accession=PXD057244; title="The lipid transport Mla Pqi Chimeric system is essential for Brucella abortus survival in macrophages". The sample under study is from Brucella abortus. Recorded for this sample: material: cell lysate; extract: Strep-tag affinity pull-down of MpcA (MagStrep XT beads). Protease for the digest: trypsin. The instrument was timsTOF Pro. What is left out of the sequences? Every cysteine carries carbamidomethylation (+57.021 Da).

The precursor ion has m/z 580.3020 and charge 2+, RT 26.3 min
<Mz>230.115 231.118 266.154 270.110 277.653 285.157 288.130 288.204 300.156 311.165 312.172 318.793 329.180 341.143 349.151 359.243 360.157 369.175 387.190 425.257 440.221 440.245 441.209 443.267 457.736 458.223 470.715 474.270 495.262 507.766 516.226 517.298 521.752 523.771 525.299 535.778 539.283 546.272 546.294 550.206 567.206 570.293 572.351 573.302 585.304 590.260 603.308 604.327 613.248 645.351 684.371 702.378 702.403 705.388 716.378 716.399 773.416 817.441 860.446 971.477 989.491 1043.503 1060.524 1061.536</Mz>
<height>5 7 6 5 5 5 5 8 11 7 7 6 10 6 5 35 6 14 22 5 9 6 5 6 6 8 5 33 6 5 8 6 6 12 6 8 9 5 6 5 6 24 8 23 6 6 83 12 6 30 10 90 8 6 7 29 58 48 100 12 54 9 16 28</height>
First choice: VAESAVEDALR
Conf.: 0.99
Molecular formula: C48H82N14O19 | Theoretical neutral mass: 1158.5881 Da | Intensity explained: 58% | Bonds covered: 9 of 10 | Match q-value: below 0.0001 | Protein: Methionine adenosyltransferase (metK, Q57AA5) | Position in protein: 354-364 | Protein's organism: Brucella abortus | Residues the ladder does not order: L10-R11
Peaks accounted for:
288.204: y2
300.156: b3
359.243: y3
369.175: b4-H2O
387.190: b4
440.221: b5-H2O
458.223: b5
474.270: y4
521.752: y10-H2O++
539.283: b6-H2O
585.304: y5-H2O
603.308: y5
684.371: y6-H2O
702.378: y6
773.416: y7
860.446: y8
971.477: y9-H2O
989.491: y9
1043.503: y10-NH3
1060.524: y10